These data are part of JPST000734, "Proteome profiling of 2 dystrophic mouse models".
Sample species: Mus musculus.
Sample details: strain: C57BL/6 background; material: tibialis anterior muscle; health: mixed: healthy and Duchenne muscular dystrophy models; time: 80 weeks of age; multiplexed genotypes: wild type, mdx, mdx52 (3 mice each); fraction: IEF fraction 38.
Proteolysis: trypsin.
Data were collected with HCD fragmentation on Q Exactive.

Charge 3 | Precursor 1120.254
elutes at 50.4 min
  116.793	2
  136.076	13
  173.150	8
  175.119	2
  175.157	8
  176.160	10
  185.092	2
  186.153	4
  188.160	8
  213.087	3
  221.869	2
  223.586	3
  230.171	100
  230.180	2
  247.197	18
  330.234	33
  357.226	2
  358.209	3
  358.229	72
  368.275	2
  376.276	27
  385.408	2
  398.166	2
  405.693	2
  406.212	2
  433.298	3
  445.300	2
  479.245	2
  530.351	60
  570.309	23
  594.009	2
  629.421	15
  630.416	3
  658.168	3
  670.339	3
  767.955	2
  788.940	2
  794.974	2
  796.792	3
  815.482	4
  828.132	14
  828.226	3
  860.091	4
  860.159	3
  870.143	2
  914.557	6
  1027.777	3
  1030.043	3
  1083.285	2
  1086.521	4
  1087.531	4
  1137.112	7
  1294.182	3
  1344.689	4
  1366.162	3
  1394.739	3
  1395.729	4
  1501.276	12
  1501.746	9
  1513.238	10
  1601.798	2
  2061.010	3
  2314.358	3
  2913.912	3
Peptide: (tmt)-QPDTTGGAEITGYYVN(deam)YREVVGEVPGK(tmt)
Confidence in the match: 0.70
Other contenders: (tmt)-QPDTTGGAEITGYYVNYREVVGEVPGK(tmt) via the M+1 peak (0.05)
A deamidated peptide is hard to tell from a heavier isotope of the unmodified one.
Measured neutral mass: 3357.740 Da
Marked peaks, taking the likeliest candidate: 230.171 (whole tag), 358.229 (b1), 530.351 (y3), 330.234 (a1), 376.276 (y1), 570.309 (b3), 629.421 (y4), 136.076 (Y immonium), 1501.276 (y26^2+), 1137.112 (y18^2+), 914.557 (y7), 1087.531 (b9 isotope), 1344.689 (y23^2+), 1086.521 (b9), 815.482 (y6), 1294.182 (y22^2+), 433.298 (y2), 213.087 (internal PD), 1030.043 (y16^2+), 185.092 (internal PD-28), 788.940 (y12^2+)